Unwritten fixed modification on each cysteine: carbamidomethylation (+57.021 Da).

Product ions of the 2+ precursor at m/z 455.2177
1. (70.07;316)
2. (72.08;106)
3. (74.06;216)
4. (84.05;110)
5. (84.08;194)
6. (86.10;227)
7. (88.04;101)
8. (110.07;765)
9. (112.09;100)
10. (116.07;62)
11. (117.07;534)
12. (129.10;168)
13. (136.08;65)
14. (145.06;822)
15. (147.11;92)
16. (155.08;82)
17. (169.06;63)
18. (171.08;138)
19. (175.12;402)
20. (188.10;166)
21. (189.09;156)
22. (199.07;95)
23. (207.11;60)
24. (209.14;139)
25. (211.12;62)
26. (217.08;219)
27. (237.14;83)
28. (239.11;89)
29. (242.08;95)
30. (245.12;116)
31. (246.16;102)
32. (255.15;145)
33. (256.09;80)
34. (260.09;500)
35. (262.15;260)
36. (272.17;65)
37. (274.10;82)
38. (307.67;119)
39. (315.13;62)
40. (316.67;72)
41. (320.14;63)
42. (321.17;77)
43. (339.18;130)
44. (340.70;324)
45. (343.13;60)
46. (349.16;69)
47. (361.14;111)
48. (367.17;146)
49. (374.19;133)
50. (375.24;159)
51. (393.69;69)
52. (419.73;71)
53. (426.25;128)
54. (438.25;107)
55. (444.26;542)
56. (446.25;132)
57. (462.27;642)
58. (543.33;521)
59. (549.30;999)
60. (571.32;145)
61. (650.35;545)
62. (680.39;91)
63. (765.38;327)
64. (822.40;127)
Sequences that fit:
- SGDTSSISR, 99%
Modified residues: none
Elemental formula: C34H60N12O17
Calculated monoisotopic mass: 908.4199 Da
Precursor error: +1.0 ppm
Explained intensity: 60%
Bond coverage: 8 of 8
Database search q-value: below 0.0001
Protein: PH domain-containing protein (FUG_LOCUS540, A0A2H3G0A5)
Species: Gibberella zeae
Precursor neutral mass: 908.421 Da
Order taken from the database: none
Assignments: y5 = 549.30 | b2 = 145.06 | y4 = 462.27 | y6 = 650.35 | y4-18 = 444.26 | a2 = 117.07 | b3 = 260.09 | y1 = 175.12 | y7 = 765.38 | y2 = 262.15 | immonium L/I = 86.10 | internal-DT = 217.08 | immonium T = 74.06 | y3 = 375.24 | internal-TS = 189.09 | internal-TS-18 = 171.08 | y7-18^2+ = 374.19 | y8 = 822.40 | y2-17 = 245.12 | b4 = 361.14 | immonium D = 88.04 | immonium R-17 = 112.09 | internal-DT-18 = 199.07 | b3-18 = 242.08 | internal-GDT = 274.10 | internal-GDT-18 = 256.09 | y6-18^2+ = 316.67 | b4-18 = 343.13

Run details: Sample organism: Fusarium graminearum. Conditions of this sample: extract: stress granule-enriched fraction. Cleavage enzyme: trypsin. The instrument used was Q Exactive.